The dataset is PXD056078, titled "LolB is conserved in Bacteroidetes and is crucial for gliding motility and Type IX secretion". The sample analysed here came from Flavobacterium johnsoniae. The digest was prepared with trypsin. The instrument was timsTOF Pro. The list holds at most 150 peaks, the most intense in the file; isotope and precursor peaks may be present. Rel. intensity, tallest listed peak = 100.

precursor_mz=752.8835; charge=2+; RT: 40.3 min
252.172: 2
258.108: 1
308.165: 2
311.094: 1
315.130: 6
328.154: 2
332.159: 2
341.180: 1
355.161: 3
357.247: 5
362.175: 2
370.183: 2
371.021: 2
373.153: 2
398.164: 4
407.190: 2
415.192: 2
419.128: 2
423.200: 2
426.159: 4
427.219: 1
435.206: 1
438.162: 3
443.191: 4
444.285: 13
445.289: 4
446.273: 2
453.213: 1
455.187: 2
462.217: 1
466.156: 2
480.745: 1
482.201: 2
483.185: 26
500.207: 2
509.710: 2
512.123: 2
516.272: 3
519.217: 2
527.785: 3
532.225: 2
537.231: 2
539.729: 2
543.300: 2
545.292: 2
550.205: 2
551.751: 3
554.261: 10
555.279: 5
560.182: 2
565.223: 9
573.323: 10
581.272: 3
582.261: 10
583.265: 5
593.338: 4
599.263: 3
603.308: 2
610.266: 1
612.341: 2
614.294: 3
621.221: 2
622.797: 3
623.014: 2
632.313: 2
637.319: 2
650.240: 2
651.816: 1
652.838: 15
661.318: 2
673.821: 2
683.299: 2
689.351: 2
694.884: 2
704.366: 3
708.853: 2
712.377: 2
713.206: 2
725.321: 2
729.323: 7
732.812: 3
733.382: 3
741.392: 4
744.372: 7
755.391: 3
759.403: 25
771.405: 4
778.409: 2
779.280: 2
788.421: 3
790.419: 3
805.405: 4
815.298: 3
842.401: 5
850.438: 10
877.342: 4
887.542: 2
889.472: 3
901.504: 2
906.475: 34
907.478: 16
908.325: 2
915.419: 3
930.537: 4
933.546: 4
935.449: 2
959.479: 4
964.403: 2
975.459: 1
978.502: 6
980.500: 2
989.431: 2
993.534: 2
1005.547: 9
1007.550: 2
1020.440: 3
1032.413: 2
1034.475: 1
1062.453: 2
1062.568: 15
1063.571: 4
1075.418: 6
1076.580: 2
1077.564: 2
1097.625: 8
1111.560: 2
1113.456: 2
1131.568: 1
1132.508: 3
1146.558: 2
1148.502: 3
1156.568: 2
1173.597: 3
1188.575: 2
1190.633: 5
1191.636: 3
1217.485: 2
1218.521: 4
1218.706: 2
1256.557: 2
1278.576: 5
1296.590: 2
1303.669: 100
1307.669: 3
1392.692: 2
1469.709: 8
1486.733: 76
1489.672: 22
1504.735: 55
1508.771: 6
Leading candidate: QGEQGVFWESPIK
Confidence: strong
PTMs: none
Molecular formula: C69H101N17O21
Calculated mass: 1503.7358 Da
Mass error: +11.1 ppm
Explained intensity: 29%
Cleavages seen: 8 of 12
Ions assigned: 315.130 is b3; 357.247 is y3; 415.192 is a4; 426.159 is b4-17; 427.219 is int(ESPI); 443.191 is b4; 444.285 is y4; 445.289 is y4 isotope; 482.201 is b5-18; 483.185 is b5-17; 500.207 is b5; 573.323 is y5; 581.272 is b6-18; 582.261 is b6-17; 583.265 is b6-17 isotope; 651.816 is y11-17(2+); 729.323 is b7-17; 741.392 is y6-18; 744.372 is prec-17(2+); 759.403 is y6; 906.475 is y7; 907.478 is y7 isotope; 915.419 is b8-17; 1005.547 is y8; 1062.568 is y9; 1063.571 is y9 isotope; 1148.502 is b10; 1173.597 is y10-17; 1190.633 is y10; 1191.636 is y10 isotope